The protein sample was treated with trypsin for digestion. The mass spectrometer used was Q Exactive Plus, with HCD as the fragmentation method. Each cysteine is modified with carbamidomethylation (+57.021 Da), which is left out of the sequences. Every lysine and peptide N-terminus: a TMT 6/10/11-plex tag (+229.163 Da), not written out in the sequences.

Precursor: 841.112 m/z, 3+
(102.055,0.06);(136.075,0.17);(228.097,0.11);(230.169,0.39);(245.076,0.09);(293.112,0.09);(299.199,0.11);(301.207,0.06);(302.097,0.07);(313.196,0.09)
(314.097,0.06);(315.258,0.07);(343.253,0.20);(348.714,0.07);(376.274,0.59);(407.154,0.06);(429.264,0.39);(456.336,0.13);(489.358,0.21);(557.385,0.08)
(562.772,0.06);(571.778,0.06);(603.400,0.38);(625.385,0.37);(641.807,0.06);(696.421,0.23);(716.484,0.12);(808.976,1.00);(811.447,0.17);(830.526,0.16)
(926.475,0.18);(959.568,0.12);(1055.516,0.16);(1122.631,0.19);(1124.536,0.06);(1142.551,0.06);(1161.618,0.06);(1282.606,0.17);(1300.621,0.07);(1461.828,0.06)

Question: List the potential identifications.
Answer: AQPVADDESASVYENLNIK
Confidence: 0.99

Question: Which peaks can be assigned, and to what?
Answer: 102.06 [imm(E)] | 136.08 [imm(Y)] | 230.17 [tag ion] | 245.08 [internal DE] | 293.11 [internal YE] | 301.21 [b1] | 302.10 [internal ADD] | 376.27 [y1] | 407.15 [internal YEN] | 429.26 [b2] | 489.36 [y2] | 603.40 [y3] | 625.39 [b4] | 696.42 [b5] | 716.48 [y4] | 811.45 [b6] | 830.53 [y5] | 926.48 [b7] | 959.57 [y6] | 1055.52 [b8] | 1122.63 [y7] | 1124.54 [b9-H2O] | 1142.55 [b9] | 1282.61 [b11-H2O] | 1300.62 [b11]

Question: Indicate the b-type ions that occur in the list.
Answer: b1, b2, b4, b5, b6, b7, b8, b9 and b11.

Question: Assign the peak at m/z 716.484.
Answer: The ion at m/z 716.484 is y4, corresponding to the last 4 residues (LNIK), charge 1+.